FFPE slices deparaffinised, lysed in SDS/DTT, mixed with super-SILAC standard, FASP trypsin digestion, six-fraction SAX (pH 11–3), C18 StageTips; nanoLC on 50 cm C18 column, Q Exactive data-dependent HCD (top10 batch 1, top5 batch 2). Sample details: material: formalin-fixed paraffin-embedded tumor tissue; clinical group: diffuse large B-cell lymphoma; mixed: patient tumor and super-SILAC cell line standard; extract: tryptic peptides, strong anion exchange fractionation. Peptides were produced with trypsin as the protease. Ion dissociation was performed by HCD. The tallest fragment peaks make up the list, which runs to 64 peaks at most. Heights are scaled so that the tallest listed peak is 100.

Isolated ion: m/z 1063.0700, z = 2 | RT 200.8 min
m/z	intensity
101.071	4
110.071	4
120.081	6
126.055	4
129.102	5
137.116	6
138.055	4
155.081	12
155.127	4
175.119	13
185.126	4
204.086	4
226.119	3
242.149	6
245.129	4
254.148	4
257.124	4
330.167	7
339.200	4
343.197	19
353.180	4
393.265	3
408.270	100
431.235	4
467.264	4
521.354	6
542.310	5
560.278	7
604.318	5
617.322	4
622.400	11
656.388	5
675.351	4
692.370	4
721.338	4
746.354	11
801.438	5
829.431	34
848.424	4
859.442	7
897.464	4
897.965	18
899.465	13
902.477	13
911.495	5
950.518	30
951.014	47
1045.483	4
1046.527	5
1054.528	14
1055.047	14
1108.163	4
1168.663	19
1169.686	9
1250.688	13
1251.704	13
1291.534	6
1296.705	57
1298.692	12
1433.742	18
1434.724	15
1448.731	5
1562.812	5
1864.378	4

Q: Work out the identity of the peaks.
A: 175.12 is y1; 431.24 is y3; 560.28 is y4; 746.35 is y5; 859.44 is y6; 1296.71 is y10; 950.52 is y15++; 155.08 is b2; 226.12 is b3; 692.37 is b7; 829.43 is b8; 1054.53 is b10; 675.35 is b7-NH3; 801.44 is a8; 339.20 is PLQ internal; 467.26 is PLQQ internal; 604.32 is PLQQH internal; 101.07 is imm Q; 110.07 is imm H; 951.01 is y15++ M+1

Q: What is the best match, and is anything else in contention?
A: GPAPLQQHPQVLLWEQQR
Confidence: 0.99
Close rivals: none in contention

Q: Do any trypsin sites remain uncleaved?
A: Missed sites: 0.

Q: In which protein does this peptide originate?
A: Histone deacetylase 7 (HDAC7, Q8WUI4), residues 438 to 455.

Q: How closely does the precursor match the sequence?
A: The m/z calculates to 1063.0687, so the error is +1.2 ppm.